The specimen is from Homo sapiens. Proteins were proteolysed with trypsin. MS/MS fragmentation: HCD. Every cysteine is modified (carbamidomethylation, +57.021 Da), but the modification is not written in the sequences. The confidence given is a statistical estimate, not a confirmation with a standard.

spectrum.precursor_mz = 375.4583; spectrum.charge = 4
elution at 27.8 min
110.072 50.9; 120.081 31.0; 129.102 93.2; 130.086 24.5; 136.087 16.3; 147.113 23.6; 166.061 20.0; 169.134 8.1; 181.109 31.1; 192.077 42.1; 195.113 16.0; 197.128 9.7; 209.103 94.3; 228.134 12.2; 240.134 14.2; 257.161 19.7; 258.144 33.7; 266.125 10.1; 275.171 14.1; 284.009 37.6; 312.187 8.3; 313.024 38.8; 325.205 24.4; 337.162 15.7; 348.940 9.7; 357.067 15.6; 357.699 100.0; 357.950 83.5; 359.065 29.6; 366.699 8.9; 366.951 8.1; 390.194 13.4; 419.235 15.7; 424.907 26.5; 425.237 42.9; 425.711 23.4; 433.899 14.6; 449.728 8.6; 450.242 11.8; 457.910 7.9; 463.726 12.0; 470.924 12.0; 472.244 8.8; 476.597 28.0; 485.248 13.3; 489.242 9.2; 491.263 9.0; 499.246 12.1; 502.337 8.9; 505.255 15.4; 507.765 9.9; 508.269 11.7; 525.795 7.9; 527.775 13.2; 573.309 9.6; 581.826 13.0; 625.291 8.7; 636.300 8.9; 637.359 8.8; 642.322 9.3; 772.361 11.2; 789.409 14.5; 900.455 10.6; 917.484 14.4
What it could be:
#1 AHQIDREFKVQK, 0.99
Cleavages seen: 9 of 11; Taxon: Homo sapiens; Neutral mass: 1497.804 Da
Peaks accounted for:
  110.072 imm. H
  120.081 imm. F
  129.102 y1-H2O
  130.086 y1-NH3
  147.113 y1
  181.109 a2
  209.103 b2
  257.161 y2-H2O
  258.144 y2-NH3
  275.171 y2
  312.187 y7+++
  325.205 y5++
  337.162 b3
  357.699 y11++++
  357.950 y11++++ 13C
  425.711 b7++
  450.242 b4
  476.597 y11+++
  499.246 b8++
  502.337 y4